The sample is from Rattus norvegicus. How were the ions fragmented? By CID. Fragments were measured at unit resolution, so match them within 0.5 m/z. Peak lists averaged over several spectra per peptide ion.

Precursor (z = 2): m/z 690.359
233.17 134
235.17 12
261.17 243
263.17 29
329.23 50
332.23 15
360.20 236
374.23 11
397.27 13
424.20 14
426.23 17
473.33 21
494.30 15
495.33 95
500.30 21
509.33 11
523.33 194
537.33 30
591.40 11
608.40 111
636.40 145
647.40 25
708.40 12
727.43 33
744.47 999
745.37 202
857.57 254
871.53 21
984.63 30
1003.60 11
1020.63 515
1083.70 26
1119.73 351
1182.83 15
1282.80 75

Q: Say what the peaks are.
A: {"y3 +GPR": 329.23, "y5 +GN": 500.30, "y6 +F": 647.40, "y7 +P": 744.47, "y8 +L": 857.57, "y9 +Y": 1020.63, "y10 +V": 1119.73, "y11 +Y": 1282.80, "b2 +PY": 261.17, "b3 +V": 360.20, "b4 +Y": 523.33, "b5 +L": 636.40, "y4-NH3": 426.23, "y7-NH3": 727.43, "y9-NH3": 1003.60, "a2": 233.17, "a3": 332.23, "a4": 495.33, "a5": 608.40, "y7 isotope": 745.37}

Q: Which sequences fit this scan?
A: PYVYLPFGNGPR (99%)